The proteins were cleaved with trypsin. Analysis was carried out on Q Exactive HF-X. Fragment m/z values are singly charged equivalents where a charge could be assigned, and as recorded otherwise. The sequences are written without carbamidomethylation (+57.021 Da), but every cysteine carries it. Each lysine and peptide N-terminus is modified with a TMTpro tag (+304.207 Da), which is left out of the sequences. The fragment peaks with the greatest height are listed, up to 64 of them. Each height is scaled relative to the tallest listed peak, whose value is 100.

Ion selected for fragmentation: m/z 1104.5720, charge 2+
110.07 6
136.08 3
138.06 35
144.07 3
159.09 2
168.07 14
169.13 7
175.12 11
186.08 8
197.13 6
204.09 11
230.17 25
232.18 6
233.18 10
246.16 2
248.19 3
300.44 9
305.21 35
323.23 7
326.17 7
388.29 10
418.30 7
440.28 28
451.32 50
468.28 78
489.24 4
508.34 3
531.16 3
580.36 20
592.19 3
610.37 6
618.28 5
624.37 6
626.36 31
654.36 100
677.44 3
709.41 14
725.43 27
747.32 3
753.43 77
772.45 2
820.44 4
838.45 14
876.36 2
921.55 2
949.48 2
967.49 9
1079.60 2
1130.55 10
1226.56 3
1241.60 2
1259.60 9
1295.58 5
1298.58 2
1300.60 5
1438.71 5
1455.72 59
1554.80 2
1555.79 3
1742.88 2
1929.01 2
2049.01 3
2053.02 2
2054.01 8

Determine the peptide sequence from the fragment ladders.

Neutral precursor mass: 2207.129 Da, from m/z 1104.5720 at charge 2+.

Beginning at water plus a proton (19.018), read the y ions from the C-terminus:
y1 451.32: +432.30 = K(+304.21)
y2 580.36: +129.04 = E
y3 709.41: +129.05 = E
y4 838.45: +129.04 = E
y5 967.49: +129.04 = E
y6 1130.55: +163.06 = Y
y7 1259.60: +129.05 = E
y9 1455.72: +196.12 = a gap consistent with P + V
y10 1554.80: +99.08 = V
End of the y ladder to MH+: 653.34 = a gap consistent with W + Y, after taking off the terminal +304.21

b series, N-terminal residue first, counted from a proton (1.007):
b1 468.28: +467.27 = Y with the terminal +304.21
b2 654.36: +186.08 = W
b3 753.43: +99.07 = V

What the steps support is YWV[196.12 Da]EYEEEEK; they leave the rest open.

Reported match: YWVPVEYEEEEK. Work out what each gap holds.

PV accounts for the 196.12 gap (calc. 196.121).
Its calculated mass is 2207.128 Da, and the precursor gives 2207.129.

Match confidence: near certain, 99%
What each peak is:
136.08 Y immonium
159.09 W immonium
169.13 internal-VP-CO
197.13 internal-VP
305.21 tag ion
326.17 internal-PVE
440.28 a1
451.32 y1
468.28 b1
489.24 internal-PVEY
580.36 y2
618.28 internal-PVEYE
626.36 a2
654.36 b2
709.41 y3
725.43 a3
747.32 internal-PVEYEE
753.43 b3
820.44 y4-H2O
838.45 y4
949.48 y5-H2O
967.49 y5
1130.55 y6
1259.60 y7
1455.72 y9
1554.80 y10